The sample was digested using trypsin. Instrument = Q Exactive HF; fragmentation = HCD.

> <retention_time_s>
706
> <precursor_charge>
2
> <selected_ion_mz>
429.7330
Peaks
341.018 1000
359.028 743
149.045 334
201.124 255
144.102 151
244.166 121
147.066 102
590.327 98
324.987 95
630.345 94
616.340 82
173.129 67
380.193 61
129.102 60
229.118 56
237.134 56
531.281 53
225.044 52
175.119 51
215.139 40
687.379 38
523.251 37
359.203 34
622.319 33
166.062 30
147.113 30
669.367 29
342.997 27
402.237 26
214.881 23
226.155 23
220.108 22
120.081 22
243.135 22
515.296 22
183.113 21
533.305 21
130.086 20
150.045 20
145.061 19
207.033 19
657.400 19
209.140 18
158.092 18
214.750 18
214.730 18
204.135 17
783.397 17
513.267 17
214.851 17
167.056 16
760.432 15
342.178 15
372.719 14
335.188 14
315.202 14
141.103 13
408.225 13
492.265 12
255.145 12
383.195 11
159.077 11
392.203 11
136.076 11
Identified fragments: 201.124 is a2, 244.166 is y2, 630.345 is y6, 129.102 is y1-H2O, 229.118 is b2, 531.281 is y5, 147.113 is y1, 402.237 is y4, 226.155 is y2-H2O, 130.086 is y1-NH3, 513.267 is y5-H2O, 315.202 is y3
Putative IDs: {"DLVESAPK": 0.99}
Molecular formula: C37H63N9O14
Calculated monoisotopic mass: 857.4494 Da
Error: +2.3 ppm
Explained intensity: 17%
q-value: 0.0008
Neutral mass: 857.451 Da
Order not fixed by the main ion series: D1-L2